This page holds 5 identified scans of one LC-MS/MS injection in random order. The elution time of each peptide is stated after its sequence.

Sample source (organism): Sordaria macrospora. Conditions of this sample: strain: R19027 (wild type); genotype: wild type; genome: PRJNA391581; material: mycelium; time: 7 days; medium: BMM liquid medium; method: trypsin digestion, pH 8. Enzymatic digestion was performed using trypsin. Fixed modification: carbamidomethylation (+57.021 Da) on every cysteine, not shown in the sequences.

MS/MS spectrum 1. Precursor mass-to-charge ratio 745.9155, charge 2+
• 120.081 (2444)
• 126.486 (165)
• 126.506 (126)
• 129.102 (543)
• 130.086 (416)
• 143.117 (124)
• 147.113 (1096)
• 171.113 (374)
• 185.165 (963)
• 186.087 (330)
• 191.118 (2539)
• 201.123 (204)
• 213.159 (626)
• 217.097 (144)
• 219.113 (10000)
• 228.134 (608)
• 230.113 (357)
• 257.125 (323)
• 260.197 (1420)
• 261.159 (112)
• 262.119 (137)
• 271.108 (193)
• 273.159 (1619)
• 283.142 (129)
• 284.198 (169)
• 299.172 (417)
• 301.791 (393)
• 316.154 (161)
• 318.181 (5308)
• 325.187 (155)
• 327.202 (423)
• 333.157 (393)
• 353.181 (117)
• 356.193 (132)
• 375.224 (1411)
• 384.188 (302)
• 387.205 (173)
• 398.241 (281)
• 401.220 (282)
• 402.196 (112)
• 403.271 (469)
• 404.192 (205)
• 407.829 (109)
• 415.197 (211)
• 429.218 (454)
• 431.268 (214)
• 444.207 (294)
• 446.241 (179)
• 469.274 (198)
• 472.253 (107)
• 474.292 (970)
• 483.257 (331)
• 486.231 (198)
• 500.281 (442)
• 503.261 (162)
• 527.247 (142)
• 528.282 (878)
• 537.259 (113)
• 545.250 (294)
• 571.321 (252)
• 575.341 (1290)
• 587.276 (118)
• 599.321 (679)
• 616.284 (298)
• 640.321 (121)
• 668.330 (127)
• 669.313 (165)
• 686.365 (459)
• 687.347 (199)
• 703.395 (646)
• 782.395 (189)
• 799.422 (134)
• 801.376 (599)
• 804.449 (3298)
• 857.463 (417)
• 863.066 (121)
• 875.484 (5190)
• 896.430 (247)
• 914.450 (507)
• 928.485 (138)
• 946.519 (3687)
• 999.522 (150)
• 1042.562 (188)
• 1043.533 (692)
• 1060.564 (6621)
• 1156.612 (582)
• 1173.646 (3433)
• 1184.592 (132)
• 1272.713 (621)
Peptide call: FAVLNAATQTVDIK
Estimated confidence: 99%
What each peak is:
120.081: F immonium
129.102: y_1-H2O
130.086: y_1-NH3
143.117: internal AV-CO
147.113: y_1
171.113: internal AV
185.165: internal VL-CO
186.087: internal NA
191.118: a_2
201.123: internal TV
213.159: internal VL
219.113: b_2
228.134: internal LN
230.113: internal TQ
257.125: internal NAA
260.197: y_2
284.198: internal AVL
299.172: internal LNA
318.181: b_3
327.202: internal VLN
375.224: y_3
398.241: internal AVLN
402.196: internal ATQT
403.271: a_4
431.268: b_4
444.207: internal QTVD
474.292: y_4
528.282: b_5-NH3
575.341: y_5
599.321: b_6-NH3
686.365: y_6-NH3
703.395: y_6
804.449: y_7
875.484: y_8
946.519: y_9
999.522: b_10-H2O
1043.533: y_10-NH3
1060.564: y_10
1156.612: y_11-NH3
1173.646: y_11
1272.713: y_12
RT (min): 59.3

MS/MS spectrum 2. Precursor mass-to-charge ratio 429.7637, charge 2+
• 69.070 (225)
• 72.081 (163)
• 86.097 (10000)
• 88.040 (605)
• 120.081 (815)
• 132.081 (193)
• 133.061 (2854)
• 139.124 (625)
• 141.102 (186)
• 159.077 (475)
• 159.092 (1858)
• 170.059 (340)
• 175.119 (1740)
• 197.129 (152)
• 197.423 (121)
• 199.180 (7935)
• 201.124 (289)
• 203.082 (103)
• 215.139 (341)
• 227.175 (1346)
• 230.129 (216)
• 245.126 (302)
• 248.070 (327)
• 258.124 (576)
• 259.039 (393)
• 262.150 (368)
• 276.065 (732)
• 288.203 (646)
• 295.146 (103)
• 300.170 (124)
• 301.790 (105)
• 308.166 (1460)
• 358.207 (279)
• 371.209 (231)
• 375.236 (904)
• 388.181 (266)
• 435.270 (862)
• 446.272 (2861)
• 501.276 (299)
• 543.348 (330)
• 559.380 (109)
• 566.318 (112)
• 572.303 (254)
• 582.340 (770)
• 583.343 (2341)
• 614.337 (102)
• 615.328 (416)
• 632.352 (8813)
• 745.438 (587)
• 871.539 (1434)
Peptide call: IIWALSR
Estimated confidence: 99%
What each peak is:
86.097: L/I immonium
159.092: W immonium
175.119: y_1
199.180: a_2
201.124: internal LS
227.175: b_2
230.129: internal WA-CO
245.126: y_2-NH3
258.124: internal WA
262.150: y_2
300.170: internal IW
308.166: y_5-NH3 2+
358.207: y_3-NH3
371.209: internal IWA
375.236: y_3
446.272: y_4
614.337: y_5-H2O
615.328: y_5-NH3
632.352: y_5
745.438: y_6
RT (min): 50.4

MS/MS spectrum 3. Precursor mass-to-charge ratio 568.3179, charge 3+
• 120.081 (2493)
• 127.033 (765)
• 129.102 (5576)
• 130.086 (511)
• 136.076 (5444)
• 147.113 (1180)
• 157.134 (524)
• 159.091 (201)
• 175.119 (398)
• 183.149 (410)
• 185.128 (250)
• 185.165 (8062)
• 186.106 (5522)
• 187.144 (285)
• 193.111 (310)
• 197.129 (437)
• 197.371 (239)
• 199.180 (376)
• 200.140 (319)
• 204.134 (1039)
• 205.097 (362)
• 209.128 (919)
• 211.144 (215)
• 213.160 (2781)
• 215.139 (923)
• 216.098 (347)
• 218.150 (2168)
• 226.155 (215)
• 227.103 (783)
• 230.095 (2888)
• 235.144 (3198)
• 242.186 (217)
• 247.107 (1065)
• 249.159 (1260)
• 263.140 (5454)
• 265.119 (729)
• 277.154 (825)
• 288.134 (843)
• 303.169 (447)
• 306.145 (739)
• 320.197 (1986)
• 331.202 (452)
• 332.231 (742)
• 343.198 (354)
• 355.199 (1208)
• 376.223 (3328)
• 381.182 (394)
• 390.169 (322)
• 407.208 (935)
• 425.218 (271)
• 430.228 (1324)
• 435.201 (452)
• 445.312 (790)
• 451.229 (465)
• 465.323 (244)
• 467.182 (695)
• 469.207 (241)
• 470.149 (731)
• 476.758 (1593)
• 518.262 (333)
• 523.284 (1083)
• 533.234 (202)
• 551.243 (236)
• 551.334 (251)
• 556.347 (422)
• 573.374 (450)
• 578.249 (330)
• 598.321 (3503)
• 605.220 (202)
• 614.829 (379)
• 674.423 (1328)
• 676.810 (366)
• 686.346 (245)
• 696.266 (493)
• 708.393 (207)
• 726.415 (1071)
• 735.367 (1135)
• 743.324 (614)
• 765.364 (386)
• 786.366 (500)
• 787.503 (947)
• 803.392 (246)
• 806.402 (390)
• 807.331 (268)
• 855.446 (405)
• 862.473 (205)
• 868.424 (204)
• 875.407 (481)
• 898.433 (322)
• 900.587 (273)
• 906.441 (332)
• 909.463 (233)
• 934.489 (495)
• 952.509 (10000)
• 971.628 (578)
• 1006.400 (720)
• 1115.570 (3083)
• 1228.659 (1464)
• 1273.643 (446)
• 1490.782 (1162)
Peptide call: VIYVLYPEKPAPDAK
Estimated confidence: 99%
What each peak is:
129.102: y_1-H2O
130.086: y_1-NH3
136.076: Y immonium
147.113: y_1
185.165: a_2
200.140: y_2-H2O
213.160: b_2
218.150: y_2
226.155: internal KP
227.103: internal PE
235.144: internal YV-CO
249.159: internal IY-CO
263.140: internal YV
277.154: internal IY
355.199: y_7-NH3 2+
376.223: b_3
430.228: y_4
476.758: y_9 2+
518.262: internal YPEK
523.284: internal PEKPA
598.321: y_6
614.829: y_11 2+
726.415: y_7
855.446: y_8
934.489: y_9-H2O
952.509: y_9
1115.570: y_10
1228.659: y_11
1490.782: y_13
RT (min): 49.1

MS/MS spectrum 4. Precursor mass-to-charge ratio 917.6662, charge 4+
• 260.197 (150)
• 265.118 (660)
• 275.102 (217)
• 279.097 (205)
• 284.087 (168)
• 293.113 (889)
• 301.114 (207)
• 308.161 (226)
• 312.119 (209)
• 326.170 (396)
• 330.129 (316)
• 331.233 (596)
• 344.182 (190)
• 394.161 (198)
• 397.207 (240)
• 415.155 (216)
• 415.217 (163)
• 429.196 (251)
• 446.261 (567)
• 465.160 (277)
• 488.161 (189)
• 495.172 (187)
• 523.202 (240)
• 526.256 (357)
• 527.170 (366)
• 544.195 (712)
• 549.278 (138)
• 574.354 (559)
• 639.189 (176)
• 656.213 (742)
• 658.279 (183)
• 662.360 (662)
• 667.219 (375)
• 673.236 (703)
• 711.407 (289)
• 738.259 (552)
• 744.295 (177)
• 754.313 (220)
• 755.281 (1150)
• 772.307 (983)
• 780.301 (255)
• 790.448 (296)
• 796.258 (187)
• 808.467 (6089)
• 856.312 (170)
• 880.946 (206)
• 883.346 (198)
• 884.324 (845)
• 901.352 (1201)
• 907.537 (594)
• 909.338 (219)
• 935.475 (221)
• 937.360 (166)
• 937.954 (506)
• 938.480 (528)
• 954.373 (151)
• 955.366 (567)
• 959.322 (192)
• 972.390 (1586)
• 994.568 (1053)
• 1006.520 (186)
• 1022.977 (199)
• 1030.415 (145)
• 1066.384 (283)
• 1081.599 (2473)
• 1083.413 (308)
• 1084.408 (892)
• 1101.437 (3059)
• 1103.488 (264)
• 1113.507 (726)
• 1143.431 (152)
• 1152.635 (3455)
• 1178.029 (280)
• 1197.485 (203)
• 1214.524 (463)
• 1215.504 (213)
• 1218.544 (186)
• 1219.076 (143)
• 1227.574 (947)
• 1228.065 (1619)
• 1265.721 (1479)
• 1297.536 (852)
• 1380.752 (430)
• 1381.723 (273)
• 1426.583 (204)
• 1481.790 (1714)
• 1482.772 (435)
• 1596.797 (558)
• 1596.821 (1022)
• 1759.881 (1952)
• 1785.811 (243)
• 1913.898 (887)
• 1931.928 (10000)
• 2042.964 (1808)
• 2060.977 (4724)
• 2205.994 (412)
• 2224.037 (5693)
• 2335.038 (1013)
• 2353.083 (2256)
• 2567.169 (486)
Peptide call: ANDNEEVEAEITEYEGDYDTDIASSVPHKDALK
Estimated confidence: 99%
What each peak is:
260.197: y_2
265.118: internal EY-CO
275.102: internal EY-H2O
279.097: internal DY
284.087: b_3-NH3
293.113: internal EY
301.114: b_3
312.119: internal EAE-H2O
326.170: internal EIT-H2O
330.129: internal EAE
331.233: y_3
344.182: internal EIT
394.161: internal TEY
415.155: b_4
415.217: internal AEIT
429.196: internal EVEA
446.261: y_4
465.160: internal YEGD
488.161: internal DNEE
495.172: internal DYDT
523.202: internal TEYE
527.170: b_5-NH3
544.195: b_5
549.278: internal PHKDA
574.354: y_5
656.213: b_6-NH3
662.360: internal PHKDAL
673.236: b_6
711.407: y_6
755.281: b_7-NH3
772.307: b_7
790.448: y_7-H2O
808.467: y_7
883.346: b_8-H2O
884.324: b_8-NH3
901.352: b_8
907.537: y_8
937.954: y_17 2+
954.373: b_9-H2O
955.366: b_9-NH3
972.390: b_9
994.568: y_9
1081.599: y_10
1083.413: b_10-H2O
1084.408: b_10-NH3
1101.437: b_10
1152.635: y_11
1197.485: b_11-NH3
1214.524: b_11
1227.574: y_22 2+
1228.065: y_22 2+ isotope
1265.721: y_12
1297.536: b_12-H2O
1380.752: y_13
1426.583: b_13-H2O
1481.790: y_14
1596.821: y_15
1759.881: y_16
1913.898: y_18-H2O
1931.928: y_18
2042.964: y_19-H2O
2060.977: y_19
2224.037: y_20
2353.083: y_21
RT (min): 63.7

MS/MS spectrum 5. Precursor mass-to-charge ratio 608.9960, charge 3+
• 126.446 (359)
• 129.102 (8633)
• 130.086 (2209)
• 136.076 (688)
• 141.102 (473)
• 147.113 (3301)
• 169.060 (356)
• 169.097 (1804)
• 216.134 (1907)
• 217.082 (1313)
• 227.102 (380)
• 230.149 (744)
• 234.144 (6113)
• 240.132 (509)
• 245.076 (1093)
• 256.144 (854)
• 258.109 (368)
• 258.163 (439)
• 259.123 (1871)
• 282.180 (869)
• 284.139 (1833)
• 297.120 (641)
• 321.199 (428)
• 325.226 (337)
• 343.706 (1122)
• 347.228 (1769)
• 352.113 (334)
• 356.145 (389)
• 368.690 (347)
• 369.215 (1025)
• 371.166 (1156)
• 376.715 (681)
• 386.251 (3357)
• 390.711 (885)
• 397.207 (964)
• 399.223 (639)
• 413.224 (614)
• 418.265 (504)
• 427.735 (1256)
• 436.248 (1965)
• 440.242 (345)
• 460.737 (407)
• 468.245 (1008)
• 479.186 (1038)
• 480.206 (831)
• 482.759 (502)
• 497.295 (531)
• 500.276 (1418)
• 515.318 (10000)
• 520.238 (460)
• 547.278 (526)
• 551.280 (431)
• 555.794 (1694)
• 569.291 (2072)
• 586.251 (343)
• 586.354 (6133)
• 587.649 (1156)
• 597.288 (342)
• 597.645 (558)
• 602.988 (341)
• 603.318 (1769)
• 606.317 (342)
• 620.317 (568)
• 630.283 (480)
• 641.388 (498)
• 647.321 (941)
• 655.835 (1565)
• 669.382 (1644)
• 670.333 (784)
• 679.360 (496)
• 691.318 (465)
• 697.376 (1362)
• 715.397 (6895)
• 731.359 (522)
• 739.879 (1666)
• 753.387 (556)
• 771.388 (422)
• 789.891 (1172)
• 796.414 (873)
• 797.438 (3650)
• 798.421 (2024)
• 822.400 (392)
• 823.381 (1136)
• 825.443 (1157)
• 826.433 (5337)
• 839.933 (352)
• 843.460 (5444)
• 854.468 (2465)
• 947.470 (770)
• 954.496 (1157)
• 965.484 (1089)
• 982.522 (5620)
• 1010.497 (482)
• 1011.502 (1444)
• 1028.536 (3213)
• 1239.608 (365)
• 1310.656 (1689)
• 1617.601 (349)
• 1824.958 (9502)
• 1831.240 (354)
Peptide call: TKRPWQGQQEAPALSK
Estimated confidence: 99%
What each peak is:
129.102: y_1-H2O
130.086: y_1-NH3
141.102: internal AP-CO
147.113: y_1
169.097: internal AP
216.134: y_2-H2O
230.149: b_2
234.144: y_2
240.132: internal APA
256.144: internal PW-CO
258.109: internal QE
258.163: y_5 2+
282.180: internal PAL
284.139: internal PW
347.228: y_3
369.215: internal PALS
386.251: b_3
390.711: b_6-NH3 2+
399.223: b_6 2+
413.224: y_8-H2O 2+
418.265: y_4
427.735: b_7 2+
440.242: internal RPW
482.759: b_8-H2O 2+
515.318: y_5
547.278: b_9-NH3 2+
555.794: b_9 2+
586.354: y_6
602.988: prec-H2O 3+
603.318: prec-NH3 3+
620.317: b_10 2+
641.388: a_5
647.321: b_11-NH3 2+
655.835: b_11 2+
669.382: b_5
715.397: y_7
731.359: b_13-NH3 2+
739.879: b_13 2+
796.414: b_14 2+
797.438: b_6
798.421: y_14 2+
825.443: y_8-H2O
826.433: y_8-NH3
839.933: b_15 2+
843.460: y_8
854.468: b_7
954.496: y_9-NH3
965.484: b_8-NH3
982.522: b_8
1011.502: y_10-NH3
1028.536: y_10
1239.608: b_10
1310.656: b_11
1824.958: prec
RT (min): 16.0